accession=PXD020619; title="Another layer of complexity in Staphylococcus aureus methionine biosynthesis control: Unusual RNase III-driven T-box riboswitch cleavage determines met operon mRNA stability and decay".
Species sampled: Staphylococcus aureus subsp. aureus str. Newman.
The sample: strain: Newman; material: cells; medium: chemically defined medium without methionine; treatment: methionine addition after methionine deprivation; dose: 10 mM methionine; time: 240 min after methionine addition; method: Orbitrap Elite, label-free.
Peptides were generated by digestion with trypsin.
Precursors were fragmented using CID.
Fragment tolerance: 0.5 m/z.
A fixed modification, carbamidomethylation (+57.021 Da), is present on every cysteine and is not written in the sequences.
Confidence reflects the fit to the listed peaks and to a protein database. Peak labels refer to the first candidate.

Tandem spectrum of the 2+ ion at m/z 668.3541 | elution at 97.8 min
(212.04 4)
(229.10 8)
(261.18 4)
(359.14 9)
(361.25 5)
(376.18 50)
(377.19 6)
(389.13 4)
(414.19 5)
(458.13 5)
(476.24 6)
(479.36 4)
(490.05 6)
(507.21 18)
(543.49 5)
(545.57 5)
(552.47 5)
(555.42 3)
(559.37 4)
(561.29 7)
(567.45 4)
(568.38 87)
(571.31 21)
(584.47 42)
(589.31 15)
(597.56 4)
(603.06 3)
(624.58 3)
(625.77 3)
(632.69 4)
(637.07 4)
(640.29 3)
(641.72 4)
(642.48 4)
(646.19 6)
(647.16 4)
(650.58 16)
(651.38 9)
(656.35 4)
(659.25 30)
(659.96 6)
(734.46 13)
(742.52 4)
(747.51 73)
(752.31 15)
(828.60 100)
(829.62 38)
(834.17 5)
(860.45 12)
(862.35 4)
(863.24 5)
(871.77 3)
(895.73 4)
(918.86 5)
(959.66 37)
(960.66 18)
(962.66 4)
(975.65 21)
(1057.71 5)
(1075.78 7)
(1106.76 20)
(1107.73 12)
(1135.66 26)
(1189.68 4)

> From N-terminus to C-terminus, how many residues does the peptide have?
The peptide is 11 residues long.

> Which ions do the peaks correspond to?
[(261.18, "y2+"), (361.25, "b3+"), (476.24, "b4+"), (561.29, "a5+"), (567.45, "y5-NH3+"), (568.38, "y9++"), (571.31, "b5-H2O+"), (584.47, "y5+"), (589.31, "b5+"), (659.25, "prec-H2O++"), (734.46, "b6-H2O+"), (747.51, "y6+"), (752.31, "b6+"), (860.45, "y7+"), (962.66, "b8+"), (975.65, "y8+"), (1057.71, "b9-H2O+"), (1135.66, "y9+"), (1189.68, "b10+")]

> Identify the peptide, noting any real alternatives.
SICDIYPLLNK (firm, 99%)

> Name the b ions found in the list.
b3, b4, b5, b6, b8 and b10.

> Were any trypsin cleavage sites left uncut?
No, none.